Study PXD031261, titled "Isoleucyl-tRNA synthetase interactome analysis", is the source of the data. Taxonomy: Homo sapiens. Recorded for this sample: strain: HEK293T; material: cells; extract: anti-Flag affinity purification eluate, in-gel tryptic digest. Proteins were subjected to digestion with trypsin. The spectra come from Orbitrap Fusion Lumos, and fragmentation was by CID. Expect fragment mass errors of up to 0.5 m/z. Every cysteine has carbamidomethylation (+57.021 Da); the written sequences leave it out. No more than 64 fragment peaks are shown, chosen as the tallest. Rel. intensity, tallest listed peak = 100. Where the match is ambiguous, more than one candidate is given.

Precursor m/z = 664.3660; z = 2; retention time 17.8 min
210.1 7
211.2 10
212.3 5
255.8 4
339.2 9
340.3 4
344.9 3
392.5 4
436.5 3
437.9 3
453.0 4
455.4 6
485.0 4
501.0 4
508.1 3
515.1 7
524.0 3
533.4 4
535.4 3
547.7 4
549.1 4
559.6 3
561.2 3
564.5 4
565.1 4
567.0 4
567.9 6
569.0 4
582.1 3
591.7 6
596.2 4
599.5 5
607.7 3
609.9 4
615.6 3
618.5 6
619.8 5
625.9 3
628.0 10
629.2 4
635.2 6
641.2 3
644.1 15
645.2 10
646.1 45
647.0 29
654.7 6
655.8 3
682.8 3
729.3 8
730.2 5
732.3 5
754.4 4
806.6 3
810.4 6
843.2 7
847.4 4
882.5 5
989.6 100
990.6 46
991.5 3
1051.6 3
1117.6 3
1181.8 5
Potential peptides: {"PLKPYPVSPSDK": "99%"}
PTMs: none | Theoretical neutral mass: 1326.7184 Da | Matched intensity: 39% | Cleavages seen: 7 of 11 | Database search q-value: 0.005 | From protein: Isoleucine--tRNA ligase, cytoplasmic (IARS1, P41252) | Residues: 1040-1051 | Protein's organism: Homo sapiens | Observed mass: 1326.717 Da | Cleavage: one end was not made by the enzyme
Peak identities:
y9+: 989.6
y9+ 13C: 990.6
b2+: 211.2
b3+: 339.2
y7+: 729.3
b8+: 882.5
b5+: 599.5
b11+: 1181.8
y5+: 533.4
y10+: 1117.6
b4+: 436.5